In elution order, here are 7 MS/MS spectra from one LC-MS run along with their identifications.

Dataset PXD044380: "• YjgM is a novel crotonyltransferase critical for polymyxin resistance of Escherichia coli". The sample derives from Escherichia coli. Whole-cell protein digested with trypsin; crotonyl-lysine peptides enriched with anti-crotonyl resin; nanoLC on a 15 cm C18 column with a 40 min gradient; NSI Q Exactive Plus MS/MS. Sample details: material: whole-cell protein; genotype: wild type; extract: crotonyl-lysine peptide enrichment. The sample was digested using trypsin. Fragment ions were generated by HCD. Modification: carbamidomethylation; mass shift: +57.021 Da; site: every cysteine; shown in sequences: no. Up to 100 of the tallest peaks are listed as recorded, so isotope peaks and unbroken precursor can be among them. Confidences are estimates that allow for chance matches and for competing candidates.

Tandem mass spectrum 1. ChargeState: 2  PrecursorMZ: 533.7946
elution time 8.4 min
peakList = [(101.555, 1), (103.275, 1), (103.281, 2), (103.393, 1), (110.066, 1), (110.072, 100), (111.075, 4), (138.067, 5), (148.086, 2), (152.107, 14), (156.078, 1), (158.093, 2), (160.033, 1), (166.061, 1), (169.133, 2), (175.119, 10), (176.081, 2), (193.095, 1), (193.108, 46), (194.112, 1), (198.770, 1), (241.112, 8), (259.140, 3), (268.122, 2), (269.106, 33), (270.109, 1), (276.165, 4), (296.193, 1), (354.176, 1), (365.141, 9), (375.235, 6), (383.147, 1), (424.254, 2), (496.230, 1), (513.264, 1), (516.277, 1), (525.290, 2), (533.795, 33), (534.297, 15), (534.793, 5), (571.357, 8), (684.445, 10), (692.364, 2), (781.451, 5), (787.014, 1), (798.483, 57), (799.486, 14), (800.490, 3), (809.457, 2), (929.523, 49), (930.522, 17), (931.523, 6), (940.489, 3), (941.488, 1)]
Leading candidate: HMNIK(+68.03)VTR, 99%
Fragment annotation: 110.072 immonium H, 111.075 immonium H M+1, 158.093 y1-NH3, 175.119 y1, 241.112 a2, 259.140 y2-NH3, 269.106 b2, 270.109 b2 M+1, 276.165 y2, 365.141 b3-H2O, 375.235 y3, 383.147 b3, 424.254 internal NIK(+68.03), 496.230 b4, 533.795 parent^2+, 534.297 parent^2+ M+1, 571.357 y4, 684.445 y5, 781.451 y6-NH3, 798.483 y6, 799.486 y6 M+1, 800.490 y6 M+2, 929.523 y7, 930.522 y7 M+1, 931.523 y7 M+2

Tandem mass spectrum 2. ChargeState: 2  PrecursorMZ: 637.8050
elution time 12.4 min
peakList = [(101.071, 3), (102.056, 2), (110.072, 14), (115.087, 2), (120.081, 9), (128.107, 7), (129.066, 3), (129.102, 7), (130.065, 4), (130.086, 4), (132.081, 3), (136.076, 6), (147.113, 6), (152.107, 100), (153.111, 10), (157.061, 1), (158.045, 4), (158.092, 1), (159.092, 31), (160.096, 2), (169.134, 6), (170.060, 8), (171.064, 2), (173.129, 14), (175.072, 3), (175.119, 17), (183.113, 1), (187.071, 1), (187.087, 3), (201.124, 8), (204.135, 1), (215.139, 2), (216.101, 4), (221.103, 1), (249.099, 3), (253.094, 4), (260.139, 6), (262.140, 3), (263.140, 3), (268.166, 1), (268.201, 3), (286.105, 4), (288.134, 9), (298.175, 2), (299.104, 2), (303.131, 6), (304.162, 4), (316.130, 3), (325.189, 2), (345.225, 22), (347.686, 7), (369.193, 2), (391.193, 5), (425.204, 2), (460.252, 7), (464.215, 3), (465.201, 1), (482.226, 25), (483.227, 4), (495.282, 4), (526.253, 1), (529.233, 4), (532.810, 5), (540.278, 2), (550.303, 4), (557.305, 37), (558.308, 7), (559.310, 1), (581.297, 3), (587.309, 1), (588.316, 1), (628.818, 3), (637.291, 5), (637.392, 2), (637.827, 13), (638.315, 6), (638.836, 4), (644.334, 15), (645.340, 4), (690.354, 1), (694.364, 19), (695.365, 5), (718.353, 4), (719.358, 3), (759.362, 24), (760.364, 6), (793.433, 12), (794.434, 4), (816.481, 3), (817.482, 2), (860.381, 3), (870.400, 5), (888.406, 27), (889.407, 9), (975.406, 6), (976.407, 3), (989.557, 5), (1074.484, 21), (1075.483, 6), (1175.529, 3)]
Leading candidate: VTWEDGK(+68.03)SER, 99%
Fragment annotation: 102.056 immonium E, 158.092 y1-NH3, 159.092 immonium W, 160.096 immonium W M+1, 173.129 a2, 175.119 y1, 183.113 b2-H2O, 201.124 b2, 304.162 y2, 369.193 b3-H2O, 391.193 y3, 529.233 y8-NH3^2+, 587.309 y4, 644.334 y5, 645.340 y5 M+1, 759.362 y6, 760.364 y6 M+1, 870.400 y7-H2O, 888.406 y7, 889.407 y7 M+1, 1074.484 y8, 1075.483 y8 M+1, 1175.529 y9

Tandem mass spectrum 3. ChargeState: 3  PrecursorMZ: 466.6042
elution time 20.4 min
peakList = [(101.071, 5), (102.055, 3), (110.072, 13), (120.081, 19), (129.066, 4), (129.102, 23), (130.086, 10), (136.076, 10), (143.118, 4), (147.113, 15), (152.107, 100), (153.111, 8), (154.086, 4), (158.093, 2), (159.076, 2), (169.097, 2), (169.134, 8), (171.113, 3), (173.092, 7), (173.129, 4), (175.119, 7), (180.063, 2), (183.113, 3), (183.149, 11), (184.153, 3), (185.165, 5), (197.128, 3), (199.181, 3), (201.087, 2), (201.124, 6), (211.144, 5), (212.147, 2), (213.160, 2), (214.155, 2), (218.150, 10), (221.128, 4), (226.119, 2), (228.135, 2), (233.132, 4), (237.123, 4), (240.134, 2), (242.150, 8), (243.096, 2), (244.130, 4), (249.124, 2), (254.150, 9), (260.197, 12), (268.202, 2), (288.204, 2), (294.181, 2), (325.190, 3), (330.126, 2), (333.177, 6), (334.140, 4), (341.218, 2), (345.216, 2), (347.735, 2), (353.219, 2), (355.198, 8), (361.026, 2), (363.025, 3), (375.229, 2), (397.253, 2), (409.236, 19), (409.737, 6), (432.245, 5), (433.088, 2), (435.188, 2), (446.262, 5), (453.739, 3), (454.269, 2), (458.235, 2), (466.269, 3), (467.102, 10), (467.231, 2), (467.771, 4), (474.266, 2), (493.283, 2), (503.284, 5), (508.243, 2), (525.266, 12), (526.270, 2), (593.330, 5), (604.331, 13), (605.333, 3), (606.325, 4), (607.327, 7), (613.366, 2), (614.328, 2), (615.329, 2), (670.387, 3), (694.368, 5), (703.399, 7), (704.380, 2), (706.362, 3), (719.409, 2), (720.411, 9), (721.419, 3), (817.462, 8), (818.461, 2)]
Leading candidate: GAIVTGK(+68.03)VTAVDAK, 99%
Fragment annotation: 101.071 a2, 129.066 b2, 129.102 y1-H2O, 130.086 y1-NH3, 147.113 y1, 201.124 y2-NH3, 214.155 a3, 218.150 y2, 242.150 b3, 333.177 y3, 341.218 b4, 432.245 y4, 503.284 y5, 604.331 y6, 605.333 y6 M+1, 703.399 y7

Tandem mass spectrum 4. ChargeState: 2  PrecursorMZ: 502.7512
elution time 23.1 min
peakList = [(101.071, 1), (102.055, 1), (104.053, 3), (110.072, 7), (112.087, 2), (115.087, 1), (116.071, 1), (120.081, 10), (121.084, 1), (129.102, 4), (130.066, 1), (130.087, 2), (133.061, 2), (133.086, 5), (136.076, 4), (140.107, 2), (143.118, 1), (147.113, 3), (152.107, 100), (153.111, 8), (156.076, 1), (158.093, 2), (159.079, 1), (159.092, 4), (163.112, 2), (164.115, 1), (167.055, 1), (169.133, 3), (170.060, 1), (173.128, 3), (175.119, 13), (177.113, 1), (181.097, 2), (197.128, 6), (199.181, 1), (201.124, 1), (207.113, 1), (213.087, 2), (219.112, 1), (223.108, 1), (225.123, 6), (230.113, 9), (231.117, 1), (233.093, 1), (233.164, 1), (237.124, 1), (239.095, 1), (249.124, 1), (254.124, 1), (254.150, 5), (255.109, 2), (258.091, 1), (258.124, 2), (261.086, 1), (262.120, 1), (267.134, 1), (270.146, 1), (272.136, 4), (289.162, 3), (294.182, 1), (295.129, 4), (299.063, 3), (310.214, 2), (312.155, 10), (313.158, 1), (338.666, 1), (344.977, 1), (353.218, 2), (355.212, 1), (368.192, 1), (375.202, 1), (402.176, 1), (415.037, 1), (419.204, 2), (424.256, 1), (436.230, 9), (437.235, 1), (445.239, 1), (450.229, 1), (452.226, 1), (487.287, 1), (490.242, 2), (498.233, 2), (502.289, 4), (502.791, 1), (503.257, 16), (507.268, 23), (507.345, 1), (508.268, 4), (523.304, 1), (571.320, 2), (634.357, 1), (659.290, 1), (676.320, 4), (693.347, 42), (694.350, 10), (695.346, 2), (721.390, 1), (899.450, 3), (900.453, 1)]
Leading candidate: DK(+68.03)WAFNR, 99%
Fragment annotation: 112.087 immonium R-NH3, 120.081 immonium F, 121.084 immonium F M+1, 158.093 y1-NH3, 159.092 immonium W, 175.119 y1, 272.136 y2-NH3, 289.162 y2, 295.129 b2-NH3, 312.155 b2, 313.158 b2 M+1, 338.666 y5-NH3^2+, 419.204 y3-NH3, 436.230 y3, 437.235 y3 M+1, 445.239 y6^2+, 490.242 y4-NH3, 498.233 b3, 507.268 y4, 508.268 y4 M+1, 676.320 y5-NH3, 693.347 y5, 694.350 y5 M+1

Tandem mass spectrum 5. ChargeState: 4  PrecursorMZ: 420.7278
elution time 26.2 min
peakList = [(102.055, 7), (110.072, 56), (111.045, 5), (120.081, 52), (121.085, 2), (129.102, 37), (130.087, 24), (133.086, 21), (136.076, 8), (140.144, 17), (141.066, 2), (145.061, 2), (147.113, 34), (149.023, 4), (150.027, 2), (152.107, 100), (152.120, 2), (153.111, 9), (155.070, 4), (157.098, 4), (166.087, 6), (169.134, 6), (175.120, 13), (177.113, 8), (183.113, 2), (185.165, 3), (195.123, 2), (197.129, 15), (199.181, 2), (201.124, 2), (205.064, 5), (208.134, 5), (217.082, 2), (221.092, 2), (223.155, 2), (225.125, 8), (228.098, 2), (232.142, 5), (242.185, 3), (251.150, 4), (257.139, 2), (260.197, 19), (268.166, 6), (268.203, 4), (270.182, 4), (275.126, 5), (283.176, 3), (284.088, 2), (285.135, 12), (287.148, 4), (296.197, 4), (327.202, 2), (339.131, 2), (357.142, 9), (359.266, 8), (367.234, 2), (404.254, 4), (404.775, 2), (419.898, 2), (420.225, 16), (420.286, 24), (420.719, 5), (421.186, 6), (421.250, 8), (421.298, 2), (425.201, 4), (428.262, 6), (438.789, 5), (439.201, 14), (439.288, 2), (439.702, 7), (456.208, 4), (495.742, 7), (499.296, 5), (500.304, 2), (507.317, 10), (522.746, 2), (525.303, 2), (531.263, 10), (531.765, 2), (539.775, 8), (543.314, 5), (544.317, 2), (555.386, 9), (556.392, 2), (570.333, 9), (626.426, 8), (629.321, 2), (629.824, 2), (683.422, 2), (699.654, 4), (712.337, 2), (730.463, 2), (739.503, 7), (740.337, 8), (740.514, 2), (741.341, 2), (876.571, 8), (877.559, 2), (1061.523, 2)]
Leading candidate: M(+15.99)GSEVFHHLAK(+68.03)VLK, 99%
Fragment annotation: 102.055 immonium E, 110.072 immonium H, 120.081 immonium F, 121.085 immonium F M+1, 129.102 y1-H2O, 130.087 y1-NH3, 141.066 b2-CH4SO, 147.113 y1, 205.064 b2, 228.098 b3-CH4SO, 242.185 y2-H2O, 260.197 y2, 357.142 b4-CH4SO, 359.266 y3, 367.234 internal AK(+68.03)V, 438.789 y7^2+, 439.288 y7^2+ M+1, 456.208 b5-CH4SO, 507.317 y8^2+, 555.386 y4, 556.392 y4 M+1, 626.426 y5, 739.503 y6, 740.337 b7-CH4SO, 741.341 b7-CH4SO M+1, 876.571 y7, 1061.523 b10-CH4SO

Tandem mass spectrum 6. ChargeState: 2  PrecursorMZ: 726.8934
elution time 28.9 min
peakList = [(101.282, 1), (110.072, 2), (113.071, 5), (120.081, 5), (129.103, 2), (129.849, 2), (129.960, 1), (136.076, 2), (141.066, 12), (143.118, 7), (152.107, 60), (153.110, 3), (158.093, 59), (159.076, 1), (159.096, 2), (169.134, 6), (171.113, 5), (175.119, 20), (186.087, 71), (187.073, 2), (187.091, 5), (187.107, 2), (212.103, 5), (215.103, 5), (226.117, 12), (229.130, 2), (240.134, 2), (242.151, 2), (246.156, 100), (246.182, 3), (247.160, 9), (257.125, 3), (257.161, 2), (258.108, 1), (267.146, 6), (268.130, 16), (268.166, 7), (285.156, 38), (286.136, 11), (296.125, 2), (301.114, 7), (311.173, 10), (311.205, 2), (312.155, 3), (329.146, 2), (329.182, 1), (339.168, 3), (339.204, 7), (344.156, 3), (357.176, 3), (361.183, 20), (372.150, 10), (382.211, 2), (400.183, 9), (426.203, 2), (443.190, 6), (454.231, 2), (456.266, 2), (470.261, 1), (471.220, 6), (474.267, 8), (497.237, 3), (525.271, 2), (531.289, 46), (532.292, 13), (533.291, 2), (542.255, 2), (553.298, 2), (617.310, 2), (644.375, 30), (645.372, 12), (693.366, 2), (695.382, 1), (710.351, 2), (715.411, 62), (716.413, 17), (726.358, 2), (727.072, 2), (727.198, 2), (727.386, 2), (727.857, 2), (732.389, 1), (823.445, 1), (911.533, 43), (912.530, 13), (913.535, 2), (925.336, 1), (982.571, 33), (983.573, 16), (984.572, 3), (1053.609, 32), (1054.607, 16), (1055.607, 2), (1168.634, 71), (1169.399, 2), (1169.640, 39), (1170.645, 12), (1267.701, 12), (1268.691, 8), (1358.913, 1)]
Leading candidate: NAVDAAK(+68.03)ALGIDAR, 99%
Fragment annotation: 143.118 internal AV-CO, 158.093 a2, 159.076 internal DA-CO, 159.096 a2 M+1, 171.113 internal AV, 175.119 y1, 186.087 b2, 187.073 internal DA, 187.091 b2 M+1, 187.107 internal VD-CO, 215.103 internal VD, 229.130 y2-NH3, 242.151 internal ALG, 246.156 y2, 247.160 y2 M+1, 257.161 a3, 258.108 internal DAA, 267.146 b3-H2O, 268.130 b3-NH3, 268.166 internal AK(+68.03), 285.156 b3, 339.204 internal AAK(+68.03), 344.156 y3-NH3, 357.176 internal AVDA, 361.183 y3, 400.183 b4, 454.231 internal DAAK(+68.03), 456.266 y8^2+, 471.220 b5, 474.267 y4, 531.289 y5, 532.292 y5 M+1, 533.291 y5 M+2, 542.255 b6, 644.375 y6, 645.372 y6 M+1, 715.411 y7, 716.413 y7 M+1, 911.533 y8, 912.530 y8 M+1, 913.535 y8 M+2, 982.571 y9, 983.573 y9 M+1, 984.572 y9 M+2, 1053.609 y10, 1054.607 y10 M+1, 1055.607 y10 M+2, 1168.634 y11, 1169.640 y11 M+1, 1170.645 y11 M+2, 1267.701 y12

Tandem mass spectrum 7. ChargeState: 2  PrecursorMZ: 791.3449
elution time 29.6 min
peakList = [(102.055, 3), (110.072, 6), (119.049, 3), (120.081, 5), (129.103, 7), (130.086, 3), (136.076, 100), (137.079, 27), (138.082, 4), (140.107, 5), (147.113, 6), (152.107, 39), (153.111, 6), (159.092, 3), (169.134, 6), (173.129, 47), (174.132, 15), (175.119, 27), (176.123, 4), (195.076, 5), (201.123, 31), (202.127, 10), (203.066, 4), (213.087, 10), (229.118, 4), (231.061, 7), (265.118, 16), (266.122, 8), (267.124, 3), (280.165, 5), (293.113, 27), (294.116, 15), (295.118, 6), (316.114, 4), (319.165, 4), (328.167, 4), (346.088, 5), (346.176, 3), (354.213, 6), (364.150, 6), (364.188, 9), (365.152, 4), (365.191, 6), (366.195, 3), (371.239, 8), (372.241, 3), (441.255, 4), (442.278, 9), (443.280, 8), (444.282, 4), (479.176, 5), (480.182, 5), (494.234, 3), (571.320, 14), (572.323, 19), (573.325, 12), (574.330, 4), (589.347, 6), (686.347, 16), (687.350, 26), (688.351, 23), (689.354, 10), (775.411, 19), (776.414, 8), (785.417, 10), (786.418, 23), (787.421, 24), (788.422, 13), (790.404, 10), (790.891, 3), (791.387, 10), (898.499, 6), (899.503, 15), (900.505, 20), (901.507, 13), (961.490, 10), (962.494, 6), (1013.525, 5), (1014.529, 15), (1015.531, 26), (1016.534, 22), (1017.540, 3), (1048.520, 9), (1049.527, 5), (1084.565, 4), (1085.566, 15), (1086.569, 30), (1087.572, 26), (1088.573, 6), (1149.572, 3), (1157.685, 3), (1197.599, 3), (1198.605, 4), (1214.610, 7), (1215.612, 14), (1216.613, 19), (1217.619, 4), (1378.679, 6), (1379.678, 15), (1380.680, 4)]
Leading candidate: DDDSTSWGEAFK(+68.03)R, 99%
Fragment annotation: 102.055 immonium E, 120.081 immonium F, 159.092 immonium W, 175.119 y1, 176.123 y1 M+1, 203.066 a2, 231.061 b2, 346.088 b3, 354.213 y2-NH3, 371.239 y2, 372.241 y2 M+1, 572.323 y4-NH3, 573.325 y4-NH3 M+1, 574.330 y4-NH3 M+2, 589.347 y4, 775.411 y6, 776.414 y6 M+1, 961.490 y7, 962.494 y7 M+1, 1048.520 y8, 1049.527 y8 M+1, 1149.572 y9